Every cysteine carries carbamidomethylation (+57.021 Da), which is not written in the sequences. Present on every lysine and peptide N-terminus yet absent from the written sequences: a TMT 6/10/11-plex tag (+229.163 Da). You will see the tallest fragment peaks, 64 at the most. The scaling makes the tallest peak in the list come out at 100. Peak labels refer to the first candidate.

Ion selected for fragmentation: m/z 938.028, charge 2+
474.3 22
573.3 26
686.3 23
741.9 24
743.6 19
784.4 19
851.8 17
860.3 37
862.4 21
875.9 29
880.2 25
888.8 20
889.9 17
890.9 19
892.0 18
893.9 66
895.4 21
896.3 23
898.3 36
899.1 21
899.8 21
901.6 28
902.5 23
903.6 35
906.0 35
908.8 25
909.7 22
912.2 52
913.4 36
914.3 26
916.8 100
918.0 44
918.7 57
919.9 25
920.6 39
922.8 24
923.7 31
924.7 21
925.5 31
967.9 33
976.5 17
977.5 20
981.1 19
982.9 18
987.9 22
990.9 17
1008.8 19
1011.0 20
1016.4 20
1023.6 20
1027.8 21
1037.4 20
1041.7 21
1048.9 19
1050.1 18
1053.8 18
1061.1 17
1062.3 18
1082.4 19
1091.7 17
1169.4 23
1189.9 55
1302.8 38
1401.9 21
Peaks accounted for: y6 784.4 | y7 898.3 | y10 1189.9 | y11 1302.8 | y12 1401.9 | b2 474.3 | b3 573.3 | b4 686.3 | b5 743.6 | b7 977.5 | b8 1091.7 | a6 862.4
Candidates, best first:
1. MIVLGFSNPINWVR - 0.99
PTMs: only the fixed ones
Chemical formula: C85[13C]4H140N21[15N]O20S
Theoretical neutral mass: 1874.0440 Da
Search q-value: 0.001
Taxon: Homo sapiens

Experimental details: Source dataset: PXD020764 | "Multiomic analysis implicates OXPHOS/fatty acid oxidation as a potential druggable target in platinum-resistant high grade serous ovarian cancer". The sample originates from Homo sapiens. Cell lysates digested, acetyl-lysine peptides enriched with an antibody, TMT-10plex labelled with a pooled bridge channel, analysed by LC-MS/MS on an Orbitrap Fusion. Conditions of this sample: material: cells; health: high grade serous ovarian cancer; extract: acetyl-lysine peptide enrichment (acetylome); multiplexed conditions: cell line pairs (platinum-sensitive and resistant), carboplatin 8 h, 24 h or vehicle, plus bridge channel. Proteins were proteolysed with trypsin. MS/MS on Orbitrap Fusion, fragmentation by CID. Fragment tolerance: 0.5 m/z.